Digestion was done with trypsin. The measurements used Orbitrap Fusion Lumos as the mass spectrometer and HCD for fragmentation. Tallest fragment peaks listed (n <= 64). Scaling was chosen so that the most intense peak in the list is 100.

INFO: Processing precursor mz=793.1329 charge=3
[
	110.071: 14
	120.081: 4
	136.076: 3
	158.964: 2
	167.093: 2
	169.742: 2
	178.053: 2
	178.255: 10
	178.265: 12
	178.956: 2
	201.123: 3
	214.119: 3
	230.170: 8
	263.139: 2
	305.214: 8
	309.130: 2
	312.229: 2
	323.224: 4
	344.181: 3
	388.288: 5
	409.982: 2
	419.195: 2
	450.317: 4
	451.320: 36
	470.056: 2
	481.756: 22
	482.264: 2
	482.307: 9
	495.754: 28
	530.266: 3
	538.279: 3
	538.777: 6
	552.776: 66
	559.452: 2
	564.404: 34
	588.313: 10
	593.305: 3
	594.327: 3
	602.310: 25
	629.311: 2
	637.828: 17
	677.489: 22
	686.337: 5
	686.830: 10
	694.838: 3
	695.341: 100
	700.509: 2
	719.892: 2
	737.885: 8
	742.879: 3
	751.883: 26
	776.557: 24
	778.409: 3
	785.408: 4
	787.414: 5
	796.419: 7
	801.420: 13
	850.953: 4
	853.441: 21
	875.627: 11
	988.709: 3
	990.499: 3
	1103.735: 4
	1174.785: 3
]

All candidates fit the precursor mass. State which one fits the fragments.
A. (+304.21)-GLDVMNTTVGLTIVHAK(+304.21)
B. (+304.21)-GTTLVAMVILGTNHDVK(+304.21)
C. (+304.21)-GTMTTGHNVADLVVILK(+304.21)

C

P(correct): 99%
Fragment annotation: 110.071 immonium H, 214.119 int NV, 305.214 cleaved tag, 309.130 int GHN, 312.229 int LVV, 451.320 y1, 495.754 b7²⁺, 552.776 b8²⁺, 564.404 y2, 593.305 b9-H2O²⁺, 594.327 b3, 602.310 b9²⁺, 629.311 b10-NH3²⁺, 637.828 b10²⁺, 677.489 y3, 686.337 b11-H2O²⁺, 686.830 b11-NH3²⁺, 695.341 b11²⁺, 742.879 b12-H2O²⁺, 751.883 b12²⁺, 776.557 y4, 778.409 b5-H2O, 796.419 b5, 801.420 b13²⁺, 850.953 b14²⁺, 853.441 b6, 875.627 y5, 988.709 y6, 990.499 b7, 1103.735 y7